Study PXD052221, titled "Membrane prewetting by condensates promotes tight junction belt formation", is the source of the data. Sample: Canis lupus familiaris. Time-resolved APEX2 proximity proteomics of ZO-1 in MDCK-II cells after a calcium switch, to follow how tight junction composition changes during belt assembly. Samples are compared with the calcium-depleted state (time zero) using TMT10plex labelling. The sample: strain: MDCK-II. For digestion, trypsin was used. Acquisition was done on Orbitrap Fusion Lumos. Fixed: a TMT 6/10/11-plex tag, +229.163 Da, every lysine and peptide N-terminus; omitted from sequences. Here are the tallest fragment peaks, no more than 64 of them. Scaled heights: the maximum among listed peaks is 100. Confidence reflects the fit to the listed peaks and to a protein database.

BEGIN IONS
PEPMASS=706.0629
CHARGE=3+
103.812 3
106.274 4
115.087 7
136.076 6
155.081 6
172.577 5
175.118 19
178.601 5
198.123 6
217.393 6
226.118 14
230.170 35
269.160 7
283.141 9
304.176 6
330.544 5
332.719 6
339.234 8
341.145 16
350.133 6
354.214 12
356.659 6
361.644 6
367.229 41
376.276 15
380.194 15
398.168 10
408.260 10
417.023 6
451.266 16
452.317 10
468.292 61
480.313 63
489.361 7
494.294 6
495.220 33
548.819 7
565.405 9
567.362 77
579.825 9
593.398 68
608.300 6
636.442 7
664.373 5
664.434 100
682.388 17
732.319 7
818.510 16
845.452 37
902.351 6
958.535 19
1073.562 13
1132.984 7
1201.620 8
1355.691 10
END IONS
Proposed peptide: HLLAPGPQDIYDVPPVR - very strong, 99%
Calculated monoisotopic mass: 2115.1680 Da
Precursor error: -0.5 ppm
Matched intensity: 86%
Bonds covered: 14 of 16
Interpreted peaks: 664.434 [b4] | 567.362 [y5] | 593.398 [b3] | 480.313 [b2] | 468.292 [y4] | 367.229 [b1] | 845.452 [y7] | 230.170 [tag ion] | 495.220 [PGPQD internal] | 958.535 [y8] | 175.118 [y1] | 682.388 [y6] | 341.145 [PQD internal] | 818.510 [b6] | 451.266 [y4-NH3] | 380.194 [PGPQ internal] | 226.118 [PQ internal] | 1073.562 [y9] | 354.214 [y3-NH3] | 452.317 [a2] | 1355.691 [y12] | 398.168 [GPQD internal] | 283.141 [GPQ internal] | 579.825 [b9++] | 565.405 [a3] | 339.234 [a1] | 1201.620 [y10] | 636.442 [a4] | 732.319 [PQDIYD internal] | 608.300 [PGPQDI internal] | 155.081 [PG internal] | 198.123 [PQ-CO internal] | 332.719 [b4++] | 136.076 [imm. Y] | 664.373 [y6-H2O]